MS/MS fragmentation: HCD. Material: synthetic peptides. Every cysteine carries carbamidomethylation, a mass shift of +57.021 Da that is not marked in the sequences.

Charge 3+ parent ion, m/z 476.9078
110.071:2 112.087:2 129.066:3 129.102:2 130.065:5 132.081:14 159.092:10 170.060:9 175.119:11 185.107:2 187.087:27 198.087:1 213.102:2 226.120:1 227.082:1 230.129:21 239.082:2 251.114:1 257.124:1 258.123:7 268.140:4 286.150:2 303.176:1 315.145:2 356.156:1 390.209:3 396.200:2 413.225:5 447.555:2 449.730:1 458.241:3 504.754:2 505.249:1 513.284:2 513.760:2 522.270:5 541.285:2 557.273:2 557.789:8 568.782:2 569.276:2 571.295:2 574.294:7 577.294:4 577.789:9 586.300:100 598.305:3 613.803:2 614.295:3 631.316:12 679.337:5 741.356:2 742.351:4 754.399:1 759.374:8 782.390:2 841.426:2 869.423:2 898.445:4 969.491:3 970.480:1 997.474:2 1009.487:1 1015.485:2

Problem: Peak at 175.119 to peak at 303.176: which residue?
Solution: The two peaks differ by 128.057; this matches glutamine (Q), residue mass 128.059.

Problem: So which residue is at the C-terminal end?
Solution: R (arginine).

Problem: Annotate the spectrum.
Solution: 175.119 (y1+ +R), 303.176 (y2+ +Q), 390.209 (y3+ +S), 574.294 (y5+ +PS), 631.316 (y6+ +G), 759.374 (y7+ +Q), 458.241 (y8++ +R), 522.270 (y9++ +Q), 557.789 (y10++ +A), 586.300 (y11++ +G), 679.337 (y12++ +W), 258.123 (b2+ +AW), 315.145 (b3+ +G), 286.150 (y2-NH3+), 557.273 (y5-NH3+), 614.295 (y6-NH3+), 741.356 (y7-H2O+), 742.351 (y7-NH3+), 898.445 (y8-NH3+), 449.730 (y8-NH3++), 513.760 (y9-NH3++), 577.294 (y11-H2O++), 577.789 (y11-NH3++), 230.129 (a2+), 129.066 (int GA), 257.124 (int GAQ), 413.225 (int QRQ), 112.087 (R-NH3 immonium), 159.092 (W immonium)

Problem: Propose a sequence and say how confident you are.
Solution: {"AWGAQRQGPSSQR": "99%"}

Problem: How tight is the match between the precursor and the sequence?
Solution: The m/z calculates to 476.9079, so the error is -0.2 ppm.